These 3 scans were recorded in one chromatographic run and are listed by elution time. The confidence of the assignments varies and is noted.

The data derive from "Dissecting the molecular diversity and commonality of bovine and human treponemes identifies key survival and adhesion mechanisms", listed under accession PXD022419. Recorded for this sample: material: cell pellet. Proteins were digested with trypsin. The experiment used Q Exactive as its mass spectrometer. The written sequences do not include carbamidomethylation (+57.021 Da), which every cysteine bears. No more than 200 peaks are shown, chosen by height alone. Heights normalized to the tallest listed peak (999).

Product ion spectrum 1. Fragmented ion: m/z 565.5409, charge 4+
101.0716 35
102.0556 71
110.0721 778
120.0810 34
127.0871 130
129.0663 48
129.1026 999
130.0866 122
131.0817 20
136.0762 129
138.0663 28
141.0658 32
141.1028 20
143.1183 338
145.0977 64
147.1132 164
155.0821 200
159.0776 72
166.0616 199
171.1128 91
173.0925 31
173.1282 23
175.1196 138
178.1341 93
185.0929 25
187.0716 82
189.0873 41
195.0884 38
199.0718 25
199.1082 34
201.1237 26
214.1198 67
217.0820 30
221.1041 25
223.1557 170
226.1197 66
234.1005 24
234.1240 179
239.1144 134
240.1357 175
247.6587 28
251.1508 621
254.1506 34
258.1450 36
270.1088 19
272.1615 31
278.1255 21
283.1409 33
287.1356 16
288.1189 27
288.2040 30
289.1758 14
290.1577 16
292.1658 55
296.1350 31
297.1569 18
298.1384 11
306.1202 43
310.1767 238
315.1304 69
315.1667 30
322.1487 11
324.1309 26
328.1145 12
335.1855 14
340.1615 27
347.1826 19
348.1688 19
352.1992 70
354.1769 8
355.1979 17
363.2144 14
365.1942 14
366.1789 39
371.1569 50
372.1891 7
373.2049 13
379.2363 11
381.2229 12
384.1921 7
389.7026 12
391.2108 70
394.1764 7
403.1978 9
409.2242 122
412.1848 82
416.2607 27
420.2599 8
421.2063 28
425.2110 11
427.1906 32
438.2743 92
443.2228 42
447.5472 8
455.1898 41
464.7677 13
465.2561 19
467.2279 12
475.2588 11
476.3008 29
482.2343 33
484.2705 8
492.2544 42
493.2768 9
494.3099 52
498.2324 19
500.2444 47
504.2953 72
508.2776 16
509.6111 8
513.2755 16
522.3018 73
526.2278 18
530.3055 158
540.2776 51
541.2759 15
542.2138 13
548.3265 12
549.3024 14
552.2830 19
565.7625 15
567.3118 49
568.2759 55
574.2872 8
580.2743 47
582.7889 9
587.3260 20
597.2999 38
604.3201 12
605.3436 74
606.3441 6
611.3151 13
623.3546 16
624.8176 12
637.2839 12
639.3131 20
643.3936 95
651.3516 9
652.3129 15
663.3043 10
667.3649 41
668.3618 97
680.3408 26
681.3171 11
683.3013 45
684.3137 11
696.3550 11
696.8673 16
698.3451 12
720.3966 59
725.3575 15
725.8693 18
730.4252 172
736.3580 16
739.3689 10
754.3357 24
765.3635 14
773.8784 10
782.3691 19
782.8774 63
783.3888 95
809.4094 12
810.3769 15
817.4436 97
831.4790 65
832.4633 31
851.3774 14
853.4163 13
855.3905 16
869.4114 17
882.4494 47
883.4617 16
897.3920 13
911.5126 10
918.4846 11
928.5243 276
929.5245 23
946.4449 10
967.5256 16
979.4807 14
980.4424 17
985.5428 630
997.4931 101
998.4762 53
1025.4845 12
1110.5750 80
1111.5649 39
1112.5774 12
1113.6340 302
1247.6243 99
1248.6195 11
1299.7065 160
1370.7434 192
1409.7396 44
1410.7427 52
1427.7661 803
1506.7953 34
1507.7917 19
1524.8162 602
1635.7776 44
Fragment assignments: no ion series assigned
What it could be: unassigned
Part of the spectrum fits: LHTGLTADTTHLDVDTEKYK (4+, m/z 565.29): 147.1132 [y1], 251.1508 [b2], 310.1767 [y2], 352.1992 [b3], 438.2743 [y3], 522.3018 [b5], 567.3118 [y4], 623.3546 [b6], 668.3618 [y5], 783.3888 [y6], 809.4094 [b8], 1110.5750 [y9], 1247.6243 [y10], 1635.7776 [y14]

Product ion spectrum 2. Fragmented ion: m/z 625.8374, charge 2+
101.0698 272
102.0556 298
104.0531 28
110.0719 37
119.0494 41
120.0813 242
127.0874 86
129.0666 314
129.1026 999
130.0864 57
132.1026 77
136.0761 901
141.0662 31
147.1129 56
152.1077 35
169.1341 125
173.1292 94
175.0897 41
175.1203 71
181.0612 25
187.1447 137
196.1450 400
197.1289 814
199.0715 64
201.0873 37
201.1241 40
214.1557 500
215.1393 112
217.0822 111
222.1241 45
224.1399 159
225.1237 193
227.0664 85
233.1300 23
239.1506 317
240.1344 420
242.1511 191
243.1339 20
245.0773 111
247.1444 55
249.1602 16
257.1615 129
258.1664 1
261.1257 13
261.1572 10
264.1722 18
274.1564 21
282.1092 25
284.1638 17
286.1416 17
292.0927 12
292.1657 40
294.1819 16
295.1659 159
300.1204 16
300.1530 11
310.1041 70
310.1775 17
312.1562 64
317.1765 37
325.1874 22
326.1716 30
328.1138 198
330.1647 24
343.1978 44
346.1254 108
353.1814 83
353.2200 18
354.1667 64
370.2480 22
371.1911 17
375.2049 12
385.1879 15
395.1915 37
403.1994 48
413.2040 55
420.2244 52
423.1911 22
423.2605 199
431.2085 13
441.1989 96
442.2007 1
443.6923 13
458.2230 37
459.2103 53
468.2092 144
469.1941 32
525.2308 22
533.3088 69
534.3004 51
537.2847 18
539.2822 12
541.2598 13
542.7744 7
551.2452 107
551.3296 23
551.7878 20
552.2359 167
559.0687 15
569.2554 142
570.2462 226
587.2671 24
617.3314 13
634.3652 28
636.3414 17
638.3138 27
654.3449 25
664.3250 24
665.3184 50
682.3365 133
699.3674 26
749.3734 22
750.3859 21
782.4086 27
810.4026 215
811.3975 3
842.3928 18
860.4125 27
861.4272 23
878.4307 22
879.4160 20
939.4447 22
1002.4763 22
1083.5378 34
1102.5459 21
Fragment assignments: 136.0761 [immonium Y], 214.1557 [a2], 102.0556 [immonium E], 101.0698 [a1], 570.2462 [b5-NH3], 810.4026 [b7-H2O], 423.2605 [y3], 328.1138 [int(EDT-H2O)], 225.1237 [b2-NH3], 242.1511 [b2], 295.1659 [y2], 224.1399 [b2-H2O], 468.2092 [b4-H2O], 569.2554 [b5-H2O], 682.3365 [b6-H2O], 346.1254 [int(EDT)], 353.1814 [b3-H2O], 132.1026 [y1], 533.3088 [y4-H2O], 312.1562 [int(DTL-H2O)], 354.1667 [b3-NH3], 459.2103 [int(IEDT)], 420.2244 [int(QKY)], 534.3004 [y4-NH3], 343.1978 [a3], 458.2230 [int(DTLQ)], 469.1941 [b4-NH3], 330.1647 [int(DTL)], 587.2671 [b5], 551.3296 [y4], 370.2480 [int(LQK)], 1102.5459 [b9-NH3], 371.1911 [b3], 617.3314 [p-NH3 2+]
What it could be: {"QIEDTLQKYL": "high, 95%"}

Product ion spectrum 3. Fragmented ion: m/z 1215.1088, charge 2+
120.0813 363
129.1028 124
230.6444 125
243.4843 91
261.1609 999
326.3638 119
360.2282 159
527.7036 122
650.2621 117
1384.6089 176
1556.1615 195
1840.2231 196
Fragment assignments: no ion series assigned
What it could be: unassigned